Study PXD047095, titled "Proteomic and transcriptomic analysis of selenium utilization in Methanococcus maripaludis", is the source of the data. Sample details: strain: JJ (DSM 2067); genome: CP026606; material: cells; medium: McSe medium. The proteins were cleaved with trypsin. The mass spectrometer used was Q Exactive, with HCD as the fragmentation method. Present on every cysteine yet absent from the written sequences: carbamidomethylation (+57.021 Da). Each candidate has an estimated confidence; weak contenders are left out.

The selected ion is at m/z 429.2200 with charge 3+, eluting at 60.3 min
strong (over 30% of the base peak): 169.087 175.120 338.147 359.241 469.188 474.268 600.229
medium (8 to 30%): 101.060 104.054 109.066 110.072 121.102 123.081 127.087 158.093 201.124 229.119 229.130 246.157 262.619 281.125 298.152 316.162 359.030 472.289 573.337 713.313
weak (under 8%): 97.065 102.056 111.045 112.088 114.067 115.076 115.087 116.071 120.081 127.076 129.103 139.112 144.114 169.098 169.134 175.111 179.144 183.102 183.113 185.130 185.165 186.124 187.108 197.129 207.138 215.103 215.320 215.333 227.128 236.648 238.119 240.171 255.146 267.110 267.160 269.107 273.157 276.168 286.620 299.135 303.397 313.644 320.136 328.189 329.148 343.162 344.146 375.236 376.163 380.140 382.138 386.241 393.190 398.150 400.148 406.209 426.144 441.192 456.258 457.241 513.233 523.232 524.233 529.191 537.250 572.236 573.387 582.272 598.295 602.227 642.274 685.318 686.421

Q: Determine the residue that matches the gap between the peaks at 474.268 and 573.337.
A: For a gap of 99.069, the match is valine (V), with residue mass 99.068.

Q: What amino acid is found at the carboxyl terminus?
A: R (arginine).

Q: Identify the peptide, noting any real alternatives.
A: AEHMMLVDLAR
Confidence: near certain
Alternative assignments: none close

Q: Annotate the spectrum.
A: 102.056 (Imm-E), 104.054 (Imm-M), 110.072 (Imm-H), 112.088 (Imm-R-NH3), 158.093 (y1-NH3+), 175.120 (y1+), 185.130 (int(LA)), 187.108 (int(VD-CO)), 201.124 (int(DL-CO)), 215.103 (int(VD)), 229.119 (int(DL)), 229.130 (y2-NH3+), 246.157 (y2+), 267.110 (int(EH)), 269.107 (int(HM)), 320.136 (b3-H2O+), 328.189 (int(LVD)), 338.147 (b3+), 359.241 (y3+), 380.140 (int(EHM-H2O)), 398.150 (int(EHM)), 400.148 (int(HMM)), 441.192 (a4+), 456.258 (y4-H2O+), 457.241 (y4-NH3+), 469.188 (b4+), 474.268 (y4+), 513.233 (int(HMML)), 529.191 (int(EHMM)), 572.236 (a5+), 573.337 (y5+), 600.229 (b5+), 685.318 (a6+), 686.421 (y6+), 713.313 (b6+)

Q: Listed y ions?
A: y1, y2, y3, y4, y5 and y6.

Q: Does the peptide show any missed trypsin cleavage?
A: It has none.

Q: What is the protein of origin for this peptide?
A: Anthranilate synthase component 1 (trpE, A0A8T4CLE3), residues 281 to 291.